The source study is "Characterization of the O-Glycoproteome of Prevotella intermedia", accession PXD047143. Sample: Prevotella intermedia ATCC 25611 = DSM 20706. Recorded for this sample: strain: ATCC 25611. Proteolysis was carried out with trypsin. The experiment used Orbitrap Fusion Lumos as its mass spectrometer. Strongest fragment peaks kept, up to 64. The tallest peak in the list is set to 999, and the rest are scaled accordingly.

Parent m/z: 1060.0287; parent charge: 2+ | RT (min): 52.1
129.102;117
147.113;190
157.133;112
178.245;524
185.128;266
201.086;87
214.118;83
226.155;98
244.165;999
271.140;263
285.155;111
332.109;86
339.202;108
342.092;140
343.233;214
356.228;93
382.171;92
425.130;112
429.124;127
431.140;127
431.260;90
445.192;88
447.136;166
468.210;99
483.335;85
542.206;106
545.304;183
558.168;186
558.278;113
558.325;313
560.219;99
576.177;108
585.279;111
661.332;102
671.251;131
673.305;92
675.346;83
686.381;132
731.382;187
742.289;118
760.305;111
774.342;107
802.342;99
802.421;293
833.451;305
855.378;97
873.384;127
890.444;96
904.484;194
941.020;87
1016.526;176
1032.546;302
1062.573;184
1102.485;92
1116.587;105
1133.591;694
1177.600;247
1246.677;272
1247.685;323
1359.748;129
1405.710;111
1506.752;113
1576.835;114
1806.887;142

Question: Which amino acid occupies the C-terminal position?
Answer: K = lysine.

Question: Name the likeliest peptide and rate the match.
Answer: VNGLNDTDIDFIAWNNVAK
Confidence: firm, 99%

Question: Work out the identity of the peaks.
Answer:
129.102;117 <y1-H2O>
147.113;190 <y1>
157.133;112 <unknown>
178.245;524 <unknown>
185.128;266 <unknown>
201.086;87 <unknown>
214.118;83 <b2>
226.155;98 <unknown>
244.165;999 <unknown>
271.140;263 <b3>
285.155;111 <unknown>
332.109;86 <unknown>
339.202;108 <unknown>
342.092;140 <unknown>
343.233;214 <unknown>
356.228;93 <unknown>
382.171;92 <unknown>
425.130;112 <unknown>
429.124;127 <unknown>
431.140;127 <unknown>
431.260;90 <y4>
445.192;88 <unknown>
447.136;166 <unknown>
468.210;99 <unknown>
483.335;85 <unknown>
542.206;106 <unknown>
545.304;183 <y5>
558.168;186 <unknown>
558.278;113 <unknown>
558.325;313 <unknown>
560.219;99 <unknown>
576.177;108 <unknown>
585.279;111 <unknown>
661.332;102 <unknown>
671.251;131 <unknown>
673.305;92 <unknown>
675.346;83 <unknown>
686.381;132 <unknown>
731.382;187 <y6>
742.289;118 <unknown>
760.305;111 <unknown>
774.342;107 <unknown>
802.342;99 <unknown>
802.421;293 <y7>
833.451;305 <unknown>
855.378;97 <unknown>
873.384;127 <unknown>
890.444;96 <unknown>
904.484;194 <unknown>
941.020;87 <unknown>
1016.526;176 <unknown>
1032.546;302 <unknown>
1062.573;184 <y9>
1102.485;92 <unknown>
1116.587;105 <unknown>
1133.591;694 <unknown>
1177.600;247 <y10>
1246.677;272 <unknown>
1247.685;323 <unknown>
1359.748;129 <unknown>
1405.710;111 <y12>
1506.752;113 <y13>
1576.835;114 <unknown>
1806.887;142 <unknown>